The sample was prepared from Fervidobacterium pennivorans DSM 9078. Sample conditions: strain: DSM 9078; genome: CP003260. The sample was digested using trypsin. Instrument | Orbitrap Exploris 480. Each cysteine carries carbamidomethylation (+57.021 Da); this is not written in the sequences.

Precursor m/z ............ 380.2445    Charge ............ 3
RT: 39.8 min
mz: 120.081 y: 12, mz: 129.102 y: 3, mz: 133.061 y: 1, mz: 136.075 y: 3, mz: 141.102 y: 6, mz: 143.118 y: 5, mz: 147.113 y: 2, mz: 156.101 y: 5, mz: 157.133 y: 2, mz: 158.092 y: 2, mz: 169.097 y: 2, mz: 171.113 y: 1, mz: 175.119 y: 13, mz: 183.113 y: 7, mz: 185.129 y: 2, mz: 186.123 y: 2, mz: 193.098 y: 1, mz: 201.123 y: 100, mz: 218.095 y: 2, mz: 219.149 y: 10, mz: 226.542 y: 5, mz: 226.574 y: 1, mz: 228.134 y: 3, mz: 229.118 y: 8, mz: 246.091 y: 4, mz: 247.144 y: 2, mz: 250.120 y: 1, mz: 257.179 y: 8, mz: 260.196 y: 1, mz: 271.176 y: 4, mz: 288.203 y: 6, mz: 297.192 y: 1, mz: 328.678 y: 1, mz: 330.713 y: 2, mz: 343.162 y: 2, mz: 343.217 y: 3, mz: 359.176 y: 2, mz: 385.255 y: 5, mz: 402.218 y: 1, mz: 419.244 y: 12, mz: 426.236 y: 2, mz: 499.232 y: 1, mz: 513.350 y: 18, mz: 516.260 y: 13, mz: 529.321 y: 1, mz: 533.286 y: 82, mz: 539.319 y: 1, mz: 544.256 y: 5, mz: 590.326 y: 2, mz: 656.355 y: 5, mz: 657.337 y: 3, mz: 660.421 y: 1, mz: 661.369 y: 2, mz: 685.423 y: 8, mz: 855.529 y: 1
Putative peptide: IAVGIPAKEIK
P(correct): 90%
Other contenders: none in contention
Modified residues: none
Chemical formula: C53H95N13O14
Mass error: -0.4 ppm
Explained intensity: 6%
Bonds covered: 5 of 10
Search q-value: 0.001
Observed mass: 1137.712 Da
Residues the ladder does not order: I1-A2, G4-I5, P6-E9
Peak assignments: 685.423 [y(6)] | 129.102 [y(1)-H2O] | 343.217 [y(6) 2+] | 157.133 [a(2)] | 147.113 [y(1)] | 185.129 [b(2)] | 855.529 [y(8)] | 260.196 [y(2)]